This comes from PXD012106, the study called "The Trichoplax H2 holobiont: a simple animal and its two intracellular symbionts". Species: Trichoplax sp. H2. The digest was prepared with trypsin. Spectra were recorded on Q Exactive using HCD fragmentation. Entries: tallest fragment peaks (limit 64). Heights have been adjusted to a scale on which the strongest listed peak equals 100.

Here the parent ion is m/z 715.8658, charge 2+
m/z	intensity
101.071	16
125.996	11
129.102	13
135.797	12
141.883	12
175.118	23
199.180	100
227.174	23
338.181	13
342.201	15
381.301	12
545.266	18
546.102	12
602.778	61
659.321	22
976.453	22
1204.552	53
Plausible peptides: {"LIDIEDEHKYR": 0.99}
Calculated monoisotopic mass: 1429.7201 Da | Cleavages seen: 6 of 10 | From protein: 40S ribosomal protein S6 (TRIADDRAFT_63768, B3RSK1) | Precursor neutral mass: 1429.717 Da | Residues whose order the peaks leave open: E5-K9
What each peak is:
101.071	16	unknown
125.996	11	unknown
129.102	13	unknown
135.797	12	unknown
141.883	12	unknown
175.118	23	y1
199.180	100	a2
227.174	23	b2
338.181	13	y2
342.201	15	b3
381.301	12	unknown
545.266	18	y8++
546.102	12	unknown
602.778	61	y9++
659.321	22	y10++
976.453	22	y7
1204.552	53	y9